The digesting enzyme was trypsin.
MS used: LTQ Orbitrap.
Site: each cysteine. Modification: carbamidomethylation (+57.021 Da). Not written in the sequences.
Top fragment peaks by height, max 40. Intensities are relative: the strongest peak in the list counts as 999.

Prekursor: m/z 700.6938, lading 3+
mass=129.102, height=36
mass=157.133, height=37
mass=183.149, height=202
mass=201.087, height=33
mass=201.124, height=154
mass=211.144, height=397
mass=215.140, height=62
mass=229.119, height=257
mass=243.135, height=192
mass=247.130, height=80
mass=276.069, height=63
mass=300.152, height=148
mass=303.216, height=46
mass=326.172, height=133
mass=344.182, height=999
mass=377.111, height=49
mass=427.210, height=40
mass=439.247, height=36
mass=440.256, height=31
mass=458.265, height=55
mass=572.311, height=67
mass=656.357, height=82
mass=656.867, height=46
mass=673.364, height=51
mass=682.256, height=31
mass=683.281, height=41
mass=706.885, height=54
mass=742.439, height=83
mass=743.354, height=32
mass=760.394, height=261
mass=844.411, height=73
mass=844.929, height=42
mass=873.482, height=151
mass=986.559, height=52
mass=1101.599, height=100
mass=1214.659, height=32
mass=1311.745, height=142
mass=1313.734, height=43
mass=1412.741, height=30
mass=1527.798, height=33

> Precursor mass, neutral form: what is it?
It is 2099.060 Da, since (m/z − 1.00728) × 3 gives that value.

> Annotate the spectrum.
760.394 -> y_7 | 229.119 -> b_2 | 201.124 -> a_2 | 873.482 -> y_8 | 300.152 -> b_3 | 1311.745 -> y_12 | 326.172 -> int. PID | 1101.599 -> y_10 | 656.357 -> y_12 2+ | 844.411 -> y_15 2+ | 572.311 -> y_5 | 706.885 -> y_13 2+ | 986.559 -> y_9 | 673.364 -> y_6 | 377.111 -> int. CDT | 303.216 -> y_2 | 129.102 -> y_1-H2O | 1527.798 -> y_14 | 1214.659 -> y_11 | 743.354 -> y_7-NH3

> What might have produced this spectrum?
VEALCDTPIDIISTGPDRK (prob. 0.99)

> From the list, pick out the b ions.
b2 and b3.